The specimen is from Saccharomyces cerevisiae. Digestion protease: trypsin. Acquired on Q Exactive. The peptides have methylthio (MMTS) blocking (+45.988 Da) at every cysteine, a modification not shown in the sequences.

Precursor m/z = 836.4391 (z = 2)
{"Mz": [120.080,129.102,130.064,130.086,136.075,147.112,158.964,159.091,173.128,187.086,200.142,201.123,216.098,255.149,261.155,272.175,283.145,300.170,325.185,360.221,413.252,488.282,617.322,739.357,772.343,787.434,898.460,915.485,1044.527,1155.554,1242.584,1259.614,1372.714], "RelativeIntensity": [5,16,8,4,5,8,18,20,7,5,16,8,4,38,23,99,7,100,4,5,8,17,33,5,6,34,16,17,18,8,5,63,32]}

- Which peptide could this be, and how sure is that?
  WLISQEQGIEQVNK
Assignment confidence: secure, 99%

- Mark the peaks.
  y1 = 147.112; y2 = 261.155; y3 = 360.221; y4 = 488.282; y5 = 617.322; y7 = 787.434; y8 = 915.485; y9 = 1044.527; y11 = 1259.614; y12 = 1372.714; b2 = 300.170; b3 = 413.252; y1-H2O = 129.102; y1-NH3 = 130.086; y8-NH3 = 898.460; y10-NH3 = 1155.554; y11-NH3 = 1242.584; a2 = 272.175; int(IS-CO) = 173.128; int(IS) = 201.123; int(SQ) = 216.098; imm(W) = 159.091

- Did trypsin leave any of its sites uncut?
  None.